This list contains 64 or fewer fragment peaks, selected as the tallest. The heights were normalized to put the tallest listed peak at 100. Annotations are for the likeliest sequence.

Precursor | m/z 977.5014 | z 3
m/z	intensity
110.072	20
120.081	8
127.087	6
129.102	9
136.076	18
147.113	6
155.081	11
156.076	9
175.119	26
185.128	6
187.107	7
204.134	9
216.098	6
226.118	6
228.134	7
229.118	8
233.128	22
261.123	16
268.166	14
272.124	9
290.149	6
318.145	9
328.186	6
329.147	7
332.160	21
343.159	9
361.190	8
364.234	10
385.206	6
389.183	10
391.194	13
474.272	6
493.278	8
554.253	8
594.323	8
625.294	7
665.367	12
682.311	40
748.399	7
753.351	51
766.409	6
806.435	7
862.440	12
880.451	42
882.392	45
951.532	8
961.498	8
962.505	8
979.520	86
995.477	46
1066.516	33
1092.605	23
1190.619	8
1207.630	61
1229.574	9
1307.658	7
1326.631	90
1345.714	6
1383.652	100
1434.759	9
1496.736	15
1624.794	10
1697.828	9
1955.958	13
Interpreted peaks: 110.07 is imm. H; 127.09 is GP-CO internal; 136.08 is imm. Y; 155.08 is GP internal; 175.12 is y1; 185.13 is AL internal; 216.10 is TN internal; 228.13 is VGA internal; 229.12 is ID internal; 233.13 is PY-CO internal; 261.12 is PY internal; 268.17 is LGP internal; 272.12 is DVG internal; 318.15 is GPY internal; 328.19 is VID internal; 329.15 is EAGA internal; 332.16 is PYA internal; 343.16 is DVGA internal; 364.23 is b3; 385.21 is IDVG internal; 389.18 is GPYA internal; 391.19 is y3; 493.28 is b4; 554.25 is y4; 594.32 is b5; 625.29 is y5; 665.37 is b6; 682.31 is y6; 748.40 is b7-H2O; 753.35 is y7; 766.41 is b7; 862.44 is y17++; 880.45 is b8; 882.39 is y8; 979.52 is b9; 995.48 is y9; 1066.52 is y10; 1092.61 is b10; 1207.63 is b11; 1229.57 is y11; 1326.63 is y12; 1345.71 is b13-H2O; 1383.65 is y13; 1434.76 is b14; 1496.74 is y14; 1624.79 is y16
Best hit: ILHETATNVIDVGALGPYALEAGAYSER
Assignment confidence: confident
Elemental formula: C130H204N34O43
Monoisotopic mass: 2929.4822 Da
Precursor error: +0.1 ppm
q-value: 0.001
Observed mass: 2929.482 Da
Residues the ladder does not order: I1-H3, G13-A14, S26-E27

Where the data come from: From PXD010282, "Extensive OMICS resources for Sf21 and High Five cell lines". The study covers Spodoptera frugiperda and Trichoplusia ni. Sample conditions: strain: Sf21; material: cells; extract: tryptic peptides, high pH reversed-phase prefractionated; method: MaxQuant Andromeda peak list, HCD FTMS. The digest was prepared with trypsin. Processing: isotope clusters collapsed and converted to charge 1; other peaks left as measured.